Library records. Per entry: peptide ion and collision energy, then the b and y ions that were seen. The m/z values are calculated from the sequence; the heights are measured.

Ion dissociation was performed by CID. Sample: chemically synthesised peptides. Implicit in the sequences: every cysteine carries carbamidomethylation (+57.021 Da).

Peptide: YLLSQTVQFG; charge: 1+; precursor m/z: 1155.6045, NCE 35
477.271 3 b(4)
551.282 2 y(5)
605.329 11 b(5)
679.341 6 y(6)
706.377 12 b(6)
766.373 9 y(7)
805.445 43 b(7)
879.457 10 y(8)
933.504 59 b(8)
992.541 1 y(9)
1080.572 100 b(9)

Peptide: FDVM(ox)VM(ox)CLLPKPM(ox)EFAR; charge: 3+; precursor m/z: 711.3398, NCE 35
263.103 8 b(2)
362.171 9 b(3)
383.681 4 y(6)^2
393.224 2 y(3)
447.729 6 y(7)^2
496.255 58 y(8)^2
509.206 12 b(4)
522.267 2 y(4)
552.797 29 y(9)^2
608.275 12 b(5)
609.339 10 y(10)^2
669.302 4 y(5)
683.832 16 b(11)^2
689.354 28 y(11)^2
732.358 1 b(12)^2
755.310 4 b(6)
762.872 77 y(12)^2
766.355 16 y(6)
805.876 3 b(13)^2
812.406 89 y(13)^2
870.397 2 b(14)^2
885.924 100 y(14)^2
894.450 2 y(7)
915.341 3 b(7)
935.458 45 y(15)^2
943.932 2 b(15)^2
979.450 2 b(16)^2
991.503 9 y(8)
992.972 21 y(16)^2
1028.425 6 b(8)
1104.587 2 y(9)
1141.509 15 b(9)
1217.671 1 y(10)

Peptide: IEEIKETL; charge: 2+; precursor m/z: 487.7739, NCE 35
233.150 3 y(2)
243.134 52 b(2)
302.189 2 y(5)^2
362.192 1 y(3)
372.177 17 b(3)
422.227 9 b(7)^2
431.232 3 y(7)^2
603.371 21 y(5)
613.356 1 b(5)
732.414 100 y(6)
742.398 4 b(6)
843.446 16 b(7)
861.456 14 y(7)

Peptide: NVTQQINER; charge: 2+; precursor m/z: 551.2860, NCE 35
175.119 2 y(1)
214.119 21 b(2)
304.162 5 y(2)
315.166 5 b(3)
418.204 21 y(3)
443.225 3 b(4)
444.730 34 y(7)^2
494.265 7 y(8)^2
531.289 13 y(4)
571.283 7 b(5)
659.347 22 y(5)
684.367 13 b(6)
787.406 22 y(6)
798.410 3 b(7)
888.453 100 y(7)
927.453 3 b(8)

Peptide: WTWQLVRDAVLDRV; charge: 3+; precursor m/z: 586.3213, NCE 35
251.653 1 y(4)^2
274.187 3 y(2)
288.134 7 b(2)
389.214 14 y(3)
472.270 22 y(8)^2
474.214 4 b(3)
485.767 6 b(7)^2
502.298 50 y(4)
521.804 16 y(9)^2
543.280 8 b(8)^2
578.346 17 y(10)^2
578.799 12 b(9)^2
601.367 27 y(5)
602.272 9 b(4)
628.333 32 b(10)^2
642.375 13 y(11)^2
672.404 3 y(6)
684.875 7 b(11)^2
715.356 3 b(5)
735.415 100 y(12)^2
742.388 3 b(12)^2
785.939 29 y(13)^2
787.431 12 y(7)
814.425 7 b(6)
820.439 21 b(13)^2
970.526 3 b(7)
1156.590 4 b(9)

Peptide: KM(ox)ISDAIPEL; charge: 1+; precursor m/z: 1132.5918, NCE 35
389.222 1 b(3)
591.281 6 b(5)
662.318 5 b(6)
775.402 100 b(7)
872.455 2 b(8)
1001.497 12 b(9)

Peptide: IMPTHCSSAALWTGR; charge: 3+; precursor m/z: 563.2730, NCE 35
175.119 1 y(1)
232.140 2 y(2)
245.132 9 b(2)
260.137 2 y(4)^2
316.679 3 y(5)^2
333.188 8 y(3)
352.198 2 y(6)^2
387.716 1 y(7)^2
431.233 1 y(8)^2
443.232 1 b(4)
457.697 2 b(8)^2
474.749 1 y(9)^2
493.215 6 b(9)^2
519.267 39 y(4)
528.734 21 b(10)^2
554.764 11 y(10)^2
585.276 27 b(11)^2
623.293 2 y(11)^2
632.352 9 y(5)
673.817 2 y(12)^2
678.315 10 b(12)^2
703.389 6 y(6)
722.344 100 y(13)^2
728.839 10 b(13)^2
757.350 4 b(14)^2
774.426 2 y(7)
787.864 1 y(14)^2
914.386 1 b(8)
1056.460 4 b(10)
1169.544 1 b(11)

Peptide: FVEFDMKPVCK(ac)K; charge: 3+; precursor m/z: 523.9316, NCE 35
247.144 11 b(2)
337.189 3 y(5)^2
376.187 3 b(3)
401.236 1 y(6)^2
466.756 14 y(7)^2
597.804 18 y(9)^2
638.282 4 b(5)
662.325 100 y(10)^2
673.370 6 y(5)
711.860 5 y(11)^2
712.341 3 b(11)^2
769.323 1 b(6)

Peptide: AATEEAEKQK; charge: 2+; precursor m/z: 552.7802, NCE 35
244.129 6 b(3)
275.171 10 y(2)
366.698 4 y(6)^2
373.172 2 b(4)
403.266 31 y(3)
415.698 2 b(8)^2
431.219 6 y(7)^2
479.727 2 b(9)^2
481.743 100 y(8)^2
502.214 6 b(5)
517.262 22 y(9)^2
532.309 19 y(4)
573.251 4 b(6)
603.346 26 y(5)
702.294 14 b(7)
732.389 34 y(6)
830.389 7 b(8)
861.431 20 y(7)
958.448 17 b(9)
962.479 19 y(8)

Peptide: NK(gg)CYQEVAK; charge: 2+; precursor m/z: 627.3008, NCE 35
218.150 9 y(2)
287.663 14 y(5)^2
317.218 9 y(3)
340.645 2 b(4)^2
357.188 27 b(2)
446.261 12 y(4)
469.195 3 b(6)^2
517.219 10 b(3)
518.729 6 b(7)^2
554.248 4 b(8)^2
570.279 100 y(8)^2
574.320 17 y(5)
680.282 8 b(4)
737.383 28 y(6)
808.341 5 b(5)
897.413 96 y(7)
937.383 7 b(6)
1036.452 13 b(7)
1107.489 12 b(8)

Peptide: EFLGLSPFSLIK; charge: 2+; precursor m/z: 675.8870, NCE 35
277.118 3 b(2)
373.281 1 y(3)
390.202 1 b(3)
447.224 1 b(4)
460.313 3 y(4)
537.832 7 y(10)^2
560.308 14 b(5)
611.366 4 y(11)^2
647.340 100 b(6)
704.434 45 y(6)
791.466 42 y(7)
904.550 7 y(8)
961.572 18 y(9)
1074.656 8 y(10)
1204.661 5 b(11)